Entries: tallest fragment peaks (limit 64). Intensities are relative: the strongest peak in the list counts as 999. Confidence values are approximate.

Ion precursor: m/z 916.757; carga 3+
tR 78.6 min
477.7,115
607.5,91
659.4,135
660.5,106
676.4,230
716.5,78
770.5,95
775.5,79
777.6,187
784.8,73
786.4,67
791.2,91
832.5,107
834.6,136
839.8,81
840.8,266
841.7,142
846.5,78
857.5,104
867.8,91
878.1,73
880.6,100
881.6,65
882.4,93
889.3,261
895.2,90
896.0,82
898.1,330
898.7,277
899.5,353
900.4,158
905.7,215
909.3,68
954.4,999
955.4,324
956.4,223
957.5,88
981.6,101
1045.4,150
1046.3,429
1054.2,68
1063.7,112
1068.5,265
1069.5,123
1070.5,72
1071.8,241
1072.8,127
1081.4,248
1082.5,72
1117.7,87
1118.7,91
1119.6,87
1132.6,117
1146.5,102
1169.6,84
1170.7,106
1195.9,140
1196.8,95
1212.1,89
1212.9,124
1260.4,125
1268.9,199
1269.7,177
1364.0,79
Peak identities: 770.5 [y6+], 857.5 [y7+ +S], 954.4 [y8+ +P], 1068.5 [y9+ +N], 1169.6 [y10+ +T], 777.6 [y14++], 1045.4 [y19++], 1081.4 [y20++ +A], 1212.1 [y22++ +DF], 1268.9 [y23++ +I], 659.4 [b6+], 1364.0 [b13+], 898.1 [b17++], 1071.8 [b20++ +PSY], 955.4 [y8+ M+1], 1069.5 [y9+ M+1]
Putative IDs:
1. VIIDFAPNHTSPASETNPSYMEN(+0.98)GR, probability 90%
Intensity explained: 37%
Measured neutral mass: 2747.249 Da

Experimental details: The origin of the sample is Thermaerobacillus caldiproteolyticus. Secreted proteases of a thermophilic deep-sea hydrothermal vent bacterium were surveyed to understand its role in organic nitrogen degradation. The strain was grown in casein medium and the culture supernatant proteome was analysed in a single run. Recorded for this sample: strain: 1A02591; material: culture supernatant (secretome); medium: casein medium (0.3% casein, 0.2% yeast extract, artificial seawater, pH 7.5); time: 12 h growth at 55°C; extract: TCA/acetone precipitated proteins, trypsin digest; genome: JAEILW000000000. Cleaved with trypsin. The spectra come from LTQ Orbitrap Elite, and fragmentation was by CID. Low-resolution MS/MS; allow 0.5 m/z on fragment masses.